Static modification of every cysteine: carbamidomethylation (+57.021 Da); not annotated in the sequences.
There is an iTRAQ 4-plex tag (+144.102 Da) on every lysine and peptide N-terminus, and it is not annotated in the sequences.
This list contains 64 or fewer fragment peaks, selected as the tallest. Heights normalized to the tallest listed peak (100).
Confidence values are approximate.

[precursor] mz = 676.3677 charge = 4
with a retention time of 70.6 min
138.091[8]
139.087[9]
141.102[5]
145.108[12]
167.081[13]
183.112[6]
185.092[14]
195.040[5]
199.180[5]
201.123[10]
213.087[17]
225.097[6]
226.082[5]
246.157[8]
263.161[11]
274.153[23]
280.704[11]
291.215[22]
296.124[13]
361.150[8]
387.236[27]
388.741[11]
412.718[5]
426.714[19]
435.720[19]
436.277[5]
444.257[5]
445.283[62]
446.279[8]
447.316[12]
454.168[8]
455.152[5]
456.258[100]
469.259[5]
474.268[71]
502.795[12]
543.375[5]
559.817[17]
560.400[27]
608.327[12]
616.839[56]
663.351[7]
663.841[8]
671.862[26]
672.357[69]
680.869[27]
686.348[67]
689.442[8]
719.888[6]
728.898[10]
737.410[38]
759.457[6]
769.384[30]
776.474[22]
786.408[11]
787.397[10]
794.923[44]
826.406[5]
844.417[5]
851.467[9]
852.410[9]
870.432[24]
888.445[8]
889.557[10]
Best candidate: EISPDTTLLDLQNNDISELRK
Reliability: 0.99
Alternative assignments: none found
Elemental formula: C110[13C]6H196N30[15N]2O41
Monoisotopic mass: 2701.4378 Da
Share of listed intensity explained: 83%
Species: Homo sapiens
Residues whose order the peaks leave open: P4-D5
Peak identities: 145.108 tag ion, 167.081 internal SP-H2O, 183.112 internal IS-H2O, 185.092 internal SP, 201.123 internal IS, 213.087 internal PD, 246.157 a1+, 274.153 b1+, 280.704 y3++, 291.215 y1+, 387.236 b2+, 388.741 y5++, 436.277 y6-H2O++, 445.283 y6++, 447.316 y2+, 456.258 b3-H2O+, 474.268 b3+, 502.795 y7++, 543.375 y3-NH3+, 559.817 y8++, 560.400 y3+, 608.327 y9-NH3++, 616.839 y9++, 671.862 parent-H2O++++, 672.357 y10-NH3++, 680.869 y10++, 686.348 b5+, 689.442 y4+, 728.898 y11-NH3++, 737.410 y11++, 769.384 b6-H2O+, 776.474 y5+, 786.408 y12-NH3++, 787.397 b6+, 794.923 y12++, 851.467 y13++, 870.432 b7-H2O+, 888.445 b7+, 889.557 y6+

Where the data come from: In terms of species, the sample is from Homo sapiens. Recorded for this sample: material: brain vessel tissue; groups in itraq mix: control and three intracranial aneurysm subgroups (pooled). Protease used: trypsin. Instrument used: LTQ Orbitrap. Fragmentation used: HCD.